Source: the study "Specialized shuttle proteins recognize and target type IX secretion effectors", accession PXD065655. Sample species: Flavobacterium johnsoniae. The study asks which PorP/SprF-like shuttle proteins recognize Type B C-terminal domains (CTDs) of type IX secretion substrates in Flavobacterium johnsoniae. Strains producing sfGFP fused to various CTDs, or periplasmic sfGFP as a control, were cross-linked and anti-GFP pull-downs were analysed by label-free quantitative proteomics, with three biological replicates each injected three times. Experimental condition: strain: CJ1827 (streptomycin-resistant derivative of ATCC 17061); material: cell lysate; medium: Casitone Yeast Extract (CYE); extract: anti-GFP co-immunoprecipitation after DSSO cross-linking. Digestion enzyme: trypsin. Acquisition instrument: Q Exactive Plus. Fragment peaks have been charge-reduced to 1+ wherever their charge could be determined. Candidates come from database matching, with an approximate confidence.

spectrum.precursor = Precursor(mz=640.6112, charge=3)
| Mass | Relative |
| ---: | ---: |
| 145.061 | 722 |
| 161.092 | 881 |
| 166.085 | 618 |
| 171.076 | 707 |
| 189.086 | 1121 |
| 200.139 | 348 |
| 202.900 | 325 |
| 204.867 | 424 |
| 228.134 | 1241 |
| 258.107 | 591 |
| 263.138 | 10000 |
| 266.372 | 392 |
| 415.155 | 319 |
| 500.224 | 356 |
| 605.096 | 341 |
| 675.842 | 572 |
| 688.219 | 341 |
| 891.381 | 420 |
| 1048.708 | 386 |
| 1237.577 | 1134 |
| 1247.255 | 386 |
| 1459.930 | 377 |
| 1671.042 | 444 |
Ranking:
* TSSGSGSGFFDQHFSQPF: low, 60%
Precursor neutral mass: 1918.812 Da
Ion assignments: 145.061 (int SG), 161.092 (a2), 166.085 (y1), 171.076 (b2-H2O), 189.086 (b2), 258.107 (b3-H2O), 263.138 (y2), 500.224 (int QHFS)